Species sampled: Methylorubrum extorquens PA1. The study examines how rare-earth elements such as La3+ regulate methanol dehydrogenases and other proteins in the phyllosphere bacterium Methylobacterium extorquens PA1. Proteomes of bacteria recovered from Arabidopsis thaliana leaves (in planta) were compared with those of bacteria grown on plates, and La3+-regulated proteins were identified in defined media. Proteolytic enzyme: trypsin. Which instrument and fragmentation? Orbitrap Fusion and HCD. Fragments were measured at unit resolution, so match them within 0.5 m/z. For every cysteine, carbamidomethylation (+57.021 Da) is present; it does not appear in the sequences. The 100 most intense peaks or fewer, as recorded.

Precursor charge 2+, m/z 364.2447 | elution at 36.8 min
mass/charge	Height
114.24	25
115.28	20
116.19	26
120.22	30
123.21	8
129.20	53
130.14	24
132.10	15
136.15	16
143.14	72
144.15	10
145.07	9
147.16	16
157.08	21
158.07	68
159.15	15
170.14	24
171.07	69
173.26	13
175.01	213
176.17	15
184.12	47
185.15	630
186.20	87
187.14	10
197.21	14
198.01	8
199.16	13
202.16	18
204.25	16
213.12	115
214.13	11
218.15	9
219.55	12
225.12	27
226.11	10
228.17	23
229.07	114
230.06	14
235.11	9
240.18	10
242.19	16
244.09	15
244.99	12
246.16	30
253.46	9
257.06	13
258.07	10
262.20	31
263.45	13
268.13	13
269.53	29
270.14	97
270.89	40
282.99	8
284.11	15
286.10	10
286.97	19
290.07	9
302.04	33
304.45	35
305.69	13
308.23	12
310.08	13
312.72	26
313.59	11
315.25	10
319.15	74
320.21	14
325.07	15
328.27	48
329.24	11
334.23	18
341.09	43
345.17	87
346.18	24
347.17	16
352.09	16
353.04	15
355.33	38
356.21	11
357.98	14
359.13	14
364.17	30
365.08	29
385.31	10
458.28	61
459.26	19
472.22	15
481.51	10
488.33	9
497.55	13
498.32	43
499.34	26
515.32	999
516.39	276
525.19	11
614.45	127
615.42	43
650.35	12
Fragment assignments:
- y1, 175.01
- y2, 246.16
- y3, 345.17
- y4, 458.28
- y5, 515.32
- y6, 614.45
- b2, 213.12
- b3, 270.14
- y1-H2O, 157.08
- y1-NH3, 158.07
- y2-H2O, 228.17
- y2-NH3, 229.07
- y5-NH3, 498.32
- a2, 185.15
- y4 isotope, 459.26
- y5 isotope, 516.39
- y6 isotope, 615.42
Ranked matches:
* LVGLVAR, secure, 99%
Calculated monoisotopic mass: 726.4752 Da
Bond coverage: 6 of 6
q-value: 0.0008
Measured neutral mass: 726.475 Da